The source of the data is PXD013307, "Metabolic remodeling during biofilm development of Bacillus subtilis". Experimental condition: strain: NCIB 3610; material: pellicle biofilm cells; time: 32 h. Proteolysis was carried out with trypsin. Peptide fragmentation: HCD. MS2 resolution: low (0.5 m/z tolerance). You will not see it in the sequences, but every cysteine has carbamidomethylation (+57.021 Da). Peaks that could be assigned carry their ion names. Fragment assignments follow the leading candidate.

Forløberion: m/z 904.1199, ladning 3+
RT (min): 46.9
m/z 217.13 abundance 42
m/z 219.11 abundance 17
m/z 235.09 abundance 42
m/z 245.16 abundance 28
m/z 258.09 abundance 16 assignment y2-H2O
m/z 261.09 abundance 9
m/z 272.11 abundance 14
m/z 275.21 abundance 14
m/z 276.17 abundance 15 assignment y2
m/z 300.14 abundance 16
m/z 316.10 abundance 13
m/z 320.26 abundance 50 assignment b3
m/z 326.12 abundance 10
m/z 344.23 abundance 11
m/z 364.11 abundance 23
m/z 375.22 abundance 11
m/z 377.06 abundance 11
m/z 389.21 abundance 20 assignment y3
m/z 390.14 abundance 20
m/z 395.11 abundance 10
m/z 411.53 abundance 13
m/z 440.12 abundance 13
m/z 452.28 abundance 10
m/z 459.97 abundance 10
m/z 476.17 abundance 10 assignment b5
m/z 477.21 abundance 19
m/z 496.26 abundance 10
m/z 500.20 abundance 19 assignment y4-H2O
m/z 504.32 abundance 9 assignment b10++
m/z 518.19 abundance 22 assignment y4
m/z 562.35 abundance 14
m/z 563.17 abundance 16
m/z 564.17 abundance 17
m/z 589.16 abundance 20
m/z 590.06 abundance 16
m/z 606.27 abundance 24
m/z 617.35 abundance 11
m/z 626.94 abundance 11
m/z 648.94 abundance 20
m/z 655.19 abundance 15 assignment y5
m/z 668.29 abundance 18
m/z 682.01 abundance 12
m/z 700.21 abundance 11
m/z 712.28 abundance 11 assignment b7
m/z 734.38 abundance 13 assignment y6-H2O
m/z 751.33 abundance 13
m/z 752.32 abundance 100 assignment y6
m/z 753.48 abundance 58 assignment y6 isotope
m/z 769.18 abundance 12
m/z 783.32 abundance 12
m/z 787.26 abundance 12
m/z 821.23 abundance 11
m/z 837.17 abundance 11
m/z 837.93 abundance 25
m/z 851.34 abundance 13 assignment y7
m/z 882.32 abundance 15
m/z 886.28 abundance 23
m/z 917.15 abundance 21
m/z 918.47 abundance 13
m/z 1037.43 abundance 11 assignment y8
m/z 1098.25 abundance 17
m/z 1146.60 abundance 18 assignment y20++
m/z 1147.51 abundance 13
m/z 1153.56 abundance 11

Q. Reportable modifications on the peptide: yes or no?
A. None.

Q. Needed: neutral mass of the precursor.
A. 2709.338 Da. Working: subtract the proton mass 1.00728 from the m/z, then multiply by 3.

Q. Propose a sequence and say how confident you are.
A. TAFVGVHTGHLGFYADWVPHEIEK 0.99

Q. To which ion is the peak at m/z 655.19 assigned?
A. That peak, m/z 655.19, is y5: the last 5 residues (HEIEK), charge 1+.

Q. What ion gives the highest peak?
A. Assignment for m/z 752.32: y6, i.e. the last 6 residues (PHEIEK), charge 1+.

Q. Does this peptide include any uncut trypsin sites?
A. Count: 0.

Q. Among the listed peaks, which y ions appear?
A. y2, y3, y4, y5, y6, y7, y8 and y20.